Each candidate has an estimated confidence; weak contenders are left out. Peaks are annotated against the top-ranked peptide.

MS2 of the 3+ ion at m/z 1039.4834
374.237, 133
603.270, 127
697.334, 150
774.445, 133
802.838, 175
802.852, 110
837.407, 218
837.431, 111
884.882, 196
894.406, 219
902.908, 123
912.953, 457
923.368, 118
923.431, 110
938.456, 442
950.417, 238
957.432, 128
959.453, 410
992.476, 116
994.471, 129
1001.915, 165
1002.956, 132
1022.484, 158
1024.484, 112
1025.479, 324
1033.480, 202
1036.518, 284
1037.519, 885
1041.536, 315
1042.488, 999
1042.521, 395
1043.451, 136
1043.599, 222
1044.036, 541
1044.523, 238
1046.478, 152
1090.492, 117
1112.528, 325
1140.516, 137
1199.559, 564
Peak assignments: y3 +NLK = 374.237 | y7 = 837.407 | y8 +T = 938.456 | y9 +S = 1025.479 | y10 +S = 1112.528 | y11 +S = 1199.559 | y17^2 = 912.953 | b14^2 = 802.852 | b16^2 +SI = 902.908 | b17^2 +I = 959.453 | b18^2 +S = 1002.956 | b19^2 +S = 1046.478 | b21^2 +ST = 1140.516 | b16-NH3^2 = 894.406 | p-H2O^3 = 1033.480
Top candidate: TQDVEM(ox)KDNNTPSQSIISSSTSTM(ox)QNLK (0.90)
Chemical formula: C124H210N36O53S2
Calculated mass: 3115.4285 Da
Precursor error: -0.1 ppm
Share of listed intensity explained: 39%
Precursor neutral mass: 3115.428 Da
Residues whose order the peaks leave open: T1-T11, P12-Q14, S15-I16, S22-Q25, N26-K28

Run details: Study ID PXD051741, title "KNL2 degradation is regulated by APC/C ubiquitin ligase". Sample: Arabidopsis thaliana. The sample: extract: IgG bead affinity purification, in-gel tryptic digest. Proteolytic enzyme: trypsin. Instrument | maXis.